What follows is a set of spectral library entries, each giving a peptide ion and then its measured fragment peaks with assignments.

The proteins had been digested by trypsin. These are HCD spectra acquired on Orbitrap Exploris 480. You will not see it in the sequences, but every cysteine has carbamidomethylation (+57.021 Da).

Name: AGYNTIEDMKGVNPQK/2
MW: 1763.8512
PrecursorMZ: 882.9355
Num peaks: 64
129.102 14 y1-H2O
136.076 52 Y immonium
147.113 15 y1
216.098 10 int. NT
226.118 19 int. PQ
231.112 8
237.134 15
248.138 14
276.131 8
278.113 13 int. YN
292.129 13 b3
330.144 8
347.171 7
361.150 8
372.224 77 y3
406.171 14 b4
456.186 8
462.198 8
486.267 33 y4
489.208 26 b5-H2O
490.197 12 b5-NH3
507.219 23 b5
515.318 8
575.285 7
602.293 21 b6-H2O
603.284 10
620.304 9 b6
624.297 9
639.362 11
642.357 37 y6
680.352 13 y12²⁺
695.337 8
728.861 9 y13-NH3²⁺
737.372 28 y13²⁺
764.400 13
770.453 20 y7
774.346 8
818.903 16 y14²⁺
847.408 11 y15²⁺
864.368 12 b8
865.398 13
873.396 17
873.914 45
901.493 31 y8
938.424 7
999.477 9
1016.519 37 y9
1039.468 17
1127.548 11 y10-H2O
1128.541 13 y10-NH3
1145.561 100 y10
1180.529 7 b11
1202.531 15
1258.646 46 y11
1273.569 8
1279.599 19 b12
1359.694 28 y12
1360.679 15
1376.623 8 b13-NH3
1393.644 33 b13
1417.624 10
1473.734 9 y13
1488.657 10
1527.789 10
Estimated confidence: very high, 99%

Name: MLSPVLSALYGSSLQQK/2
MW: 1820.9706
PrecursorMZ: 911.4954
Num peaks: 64
104.053 7 M immonium
129.102 7 y1-H2O
130.087 5 y1-NH3
131.293 5
147.113 10 y1
169.133 26 int. PV-CO
175.119 5
185.093 8 int. SP
197.128 27 int. PV
199.180 6
201.123 5 int. LS
217.137 31 a2
227.176 7
230.113 15
245.131 30 b2
257.160 5 y2-H2O
258.145 7 y2-NH3
266.149 5 int. SPV-H2O
275.172 8 y2
284.160 22 int. SPV
310.212 21 int. PVL
331.160 14
332.163 20 b3
369.252 5
379.234 6
386.207 11 y3-NH3
397.245 20 int. LSPV
400.131 6
403.229 11 y3
450.270 6
468.281 7 int. PVLSA
500.292 6 a5
516.308 7 y4
528.286 16 b5
537.301 7
555.309 6
558.365 5
581.365 10 int. PVLSAL
585.332 7 y5-H2O
598.194 5
603.344 14 y5
613.374 5 a6
641.369 10 b6
668.394 7
690.380 11 y6
736.910 5 y14-H2O²⁺
745.913 38 y14²⁺
747.399 68 y7
780.429 7 y15-H2O²⁺
786.398 6
789.432 8 y15²⁺
799.445 9 b8
893.450 9
902.455 7
902.985 4 precursor-NH3²⁺
1023.546 57 y9
1094.584 49 y10
1107.654 17
1181.615 100 y11
1192.562 6
1294.698 56 y12
1393.776 10 y13
1490.829 38 y14
1577.862 15 y15
Estimated confidence: very high, 99%